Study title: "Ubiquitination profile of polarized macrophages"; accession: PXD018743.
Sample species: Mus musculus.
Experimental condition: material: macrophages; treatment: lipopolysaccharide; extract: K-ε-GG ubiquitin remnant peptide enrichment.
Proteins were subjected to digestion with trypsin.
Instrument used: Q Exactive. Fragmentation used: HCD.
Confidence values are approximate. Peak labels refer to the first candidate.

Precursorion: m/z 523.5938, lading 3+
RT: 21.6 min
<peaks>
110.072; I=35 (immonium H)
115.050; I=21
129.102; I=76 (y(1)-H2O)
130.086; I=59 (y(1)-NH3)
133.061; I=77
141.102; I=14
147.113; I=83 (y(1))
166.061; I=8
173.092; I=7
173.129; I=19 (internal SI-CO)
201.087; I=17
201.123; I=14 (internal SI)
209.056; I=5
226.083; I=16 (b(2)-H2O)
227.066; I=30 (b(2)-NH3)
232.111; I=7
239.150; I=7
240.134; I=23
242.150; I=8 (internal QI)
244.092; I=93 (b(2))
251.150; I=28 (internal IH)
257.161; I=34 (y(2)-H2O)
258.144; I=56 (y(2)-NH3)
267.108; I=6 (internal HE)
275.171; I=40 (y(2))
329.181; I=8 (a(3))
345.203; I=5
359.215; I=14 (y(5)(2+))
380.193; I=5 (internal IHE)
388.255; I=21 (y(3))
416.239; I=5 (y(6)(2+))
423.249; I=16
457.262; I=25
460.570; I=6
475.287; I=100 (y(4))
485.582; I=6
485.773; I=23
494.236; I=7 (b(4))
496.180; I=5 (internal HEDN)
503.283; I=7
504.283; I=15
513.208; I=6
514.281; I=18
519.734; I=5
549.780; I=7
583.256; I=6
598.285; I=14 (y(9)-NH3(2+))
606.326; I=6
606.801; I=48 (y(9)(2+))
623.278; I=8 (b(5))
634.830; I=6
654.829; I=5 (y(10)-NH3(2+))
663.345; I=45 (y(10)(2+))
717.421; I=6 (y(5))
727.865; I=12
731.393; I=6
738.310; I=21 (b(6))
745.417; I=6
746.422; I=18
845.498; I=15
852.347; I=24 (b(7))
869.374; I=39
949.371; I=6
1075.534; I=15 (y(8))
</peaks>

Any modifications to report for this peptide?
Yes. Mods: a diglycine remnant of ubiquitin on K8.

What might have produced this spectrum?
- DQIHEDNK[+114.0429]SIQK	confident, 99%